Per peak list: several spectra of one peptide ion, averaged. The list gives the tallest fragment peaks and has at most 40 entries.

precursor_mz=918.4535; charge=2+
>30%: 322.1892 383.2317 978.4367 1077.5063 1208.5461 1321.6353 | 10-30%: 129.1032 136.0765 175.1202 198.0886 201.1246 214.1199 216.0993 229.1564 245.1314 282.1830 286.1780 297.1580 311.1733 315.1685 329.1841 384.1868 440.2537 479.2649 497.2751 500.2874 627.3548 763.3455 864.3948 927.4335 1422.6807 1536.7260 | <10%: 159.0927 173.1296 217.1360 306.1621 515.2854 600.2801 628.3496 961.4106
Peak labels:
| m/z | ion |
|---|---|
| 175.1202 | y(1) |
| 322.1892 | y(2) |
| 600.2801 | y(4) |
| 763.3455 | y(5) |
| 864.3948 | y(6) |
| 978.4367 | y(7) |
| 1077.5063 | y(8) |
| 1208.5461 | y(9) |
| 1321.6353 | y(10) |
| 1422.6807 | y(11) |
| 1536.7260 | y(12) |
| 201.1246 | b(2) |
| 515.2854 | b(5) |
| 961.4106 | y(7)-NH3 |
| 282.1830 | b(3)-H2O |
| 497.2751 | b(5)-H2O |
| 173.1296 | a(2) |
| 198.0886 | internal NT-H2O |
| 214.1199 | internal VN |
| 216.0993 | internal NT |
| 217.1360 | internal LM-CO |
| 245.1314 | internal LM |
| 297.1580 | internal VNT-H2O |
| 311.1733 | internal NTL-H2O |
| 315.1685 | internal VNT |
| 329.1841 | internal NTL |
| 136.0765 | immonium Y |
Best match: LSVNTLMVNTYYDFR
P(correct): 99%
Other candidates: none in contention
Calculated mass: 1834.8924 Da | Share of listed intensity explained: 74% | Backbone bonds with an ion: 12 of 14 | Order not shown by the fragments: L1-S2, Y12-D13

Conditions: Sample source (organism): Escherichia coli. Peptides were fragmented with HCD.